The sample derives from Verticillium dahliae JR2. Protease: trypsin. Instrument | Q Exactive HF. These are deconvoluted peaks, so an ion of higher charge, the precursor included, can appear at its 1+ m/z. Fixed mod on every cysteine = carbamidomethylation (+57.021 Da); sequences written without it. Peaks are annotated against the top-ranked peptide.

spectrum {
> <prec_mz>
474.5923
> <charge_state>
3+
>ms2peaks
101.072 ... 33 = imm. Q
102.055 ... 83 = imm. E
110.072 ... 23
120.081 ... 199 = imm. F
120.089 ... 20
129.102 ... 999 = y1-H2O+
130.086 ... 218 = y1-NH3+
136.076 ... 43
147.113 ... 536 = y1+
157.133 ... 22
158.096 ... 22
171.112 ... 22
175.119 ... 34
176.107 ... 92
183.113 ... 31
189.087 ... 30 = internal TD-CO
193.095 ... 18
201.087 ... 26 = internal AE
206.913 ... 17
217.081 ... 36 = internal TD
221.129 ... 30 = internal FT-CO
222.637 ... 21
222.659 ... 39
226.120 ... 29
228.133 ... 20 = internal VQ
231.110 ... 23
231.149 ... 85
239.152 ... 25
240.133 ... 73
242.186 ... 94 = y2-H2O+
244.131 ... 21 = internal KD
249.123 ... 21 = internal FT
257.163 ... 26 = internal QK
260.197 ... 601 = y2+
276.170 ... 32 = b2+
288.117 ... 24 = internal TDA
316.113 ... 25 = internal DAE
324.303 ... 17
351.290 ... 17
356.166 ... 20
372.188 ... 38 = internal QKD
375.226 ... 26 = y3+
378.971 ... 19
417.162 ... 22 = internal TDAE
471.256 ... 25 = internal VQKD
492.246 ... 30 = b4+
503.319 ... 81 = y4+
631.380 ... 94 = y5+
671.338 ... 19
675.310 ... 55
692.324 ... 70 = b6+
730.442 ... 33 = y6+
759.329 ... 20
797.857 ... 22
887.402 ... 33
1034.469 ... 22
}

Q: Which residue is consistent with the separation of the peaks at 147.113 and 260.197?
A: Gap of 113.084 observed, consistent with residue mass 113.084 for leucine or isoleucine (L/I).

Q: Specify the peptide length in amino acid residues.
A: Length: 12 residues.

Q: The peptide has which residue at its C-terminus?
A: K (lysine).

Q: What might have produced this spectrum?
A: KFTDAEVQKDIK (99%)

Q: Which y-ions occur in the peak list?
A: y1, y2, y3, y4, y5 and y6.

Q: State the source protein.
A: Iron-sulfur cluster biogenesis chaperone, mitochondrial (BJF96_g2420, A0A2J8CSB9), residues 118 to 129.

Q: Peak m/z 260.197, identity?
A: The signal at m/z 260.197 corresponds to y2+, namely the last 2 residues (IK), charge 1+.

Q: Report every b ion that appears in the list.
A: b2, b4 and b6.